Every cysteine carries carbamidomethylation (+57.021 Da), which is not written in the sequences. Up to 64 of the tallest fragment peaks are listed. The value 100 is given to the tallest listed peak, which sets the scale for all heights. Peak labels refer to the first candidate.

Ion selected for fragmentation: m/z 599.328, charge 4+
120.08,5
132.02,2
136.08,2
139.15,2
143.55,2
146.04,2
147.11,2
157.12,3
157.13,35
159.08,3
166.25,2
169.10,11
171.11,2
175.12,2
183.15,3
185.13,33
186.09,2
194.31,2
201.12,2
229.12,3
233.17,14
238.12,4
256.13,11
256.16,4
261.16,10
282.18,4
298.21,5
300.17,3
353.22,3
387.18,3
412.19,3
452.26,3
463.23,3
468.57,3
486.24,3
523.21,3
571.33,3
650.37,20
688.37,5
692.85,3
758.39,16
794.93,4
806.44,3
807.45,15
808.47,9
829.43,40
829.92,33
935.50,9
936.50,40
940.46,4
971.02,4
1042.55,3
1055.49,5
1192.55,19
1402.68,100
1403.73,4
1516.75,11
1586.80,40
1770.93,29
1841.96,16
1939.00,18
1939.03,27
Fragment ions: y(1)+ at 175.12 | y(6)+ at 688.37 | y(8)+ at 940.46 | y(9)+ at 1055.49 | y(10)+ at 1192.55 | y(12)+ at 1402.68 | y(13)++ at 758.39 | y(14)+ at 1586.80 | y(15)++ at 829.43 | y(16)+ at 1770.93 | y(17)+ at 1841.96 | y(18)+ at 1939.03 | b(2)+ at 185.13 | b(3)+ at 298.21 | y(12)-H2O++ at 692.85 | a(2)+ at 157.13 | internal-AS at 159.08 | internal-PA at 169.10 | internal-AN at 186.09 | internal-TV at 201.12 | internal-ASP-H2O at 238.12 | internal-ASP at 256.13 | internal-PAL at 282.18 | internal-PALA at 353.22 | internal-PLHD at 463.23
Proposed sequence: ALLASPALAALPLHDHDTVQANR
Reliability: near certain
Not ruled out: none
PTMs: none
Chemical formula: C105H172N32O32
Calculated mass: 2393.2815 Da
Intensity explained: 62%
Bonds covered: 14 of 22
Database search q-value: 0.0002
Source protein: [histone H3]-trimethyl-L-lysine(4) demethylase (LOC113495873, A0A7E5VQQ5)
Protein's organism: Trichoplusia ni
Precursor neutral mass: 2393.283 Da
Order not fixed by the main ion series: A1-L2, A4-S5, P12-L13, H16-D17, T18-N22

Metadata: The study's record names Spodoptera frugiperda and Trichoplusia ni. The sample: strain: High Five; material: cells; extract: tryptic peptides, high pH reversed-phase prefractionated; method: MaxQuant Andromeda peak list, HCD FTMS. The protease here was trypsin. Fragment m/z values are singly charged equivalents where a charge could be assigned, and as recorded otherwise.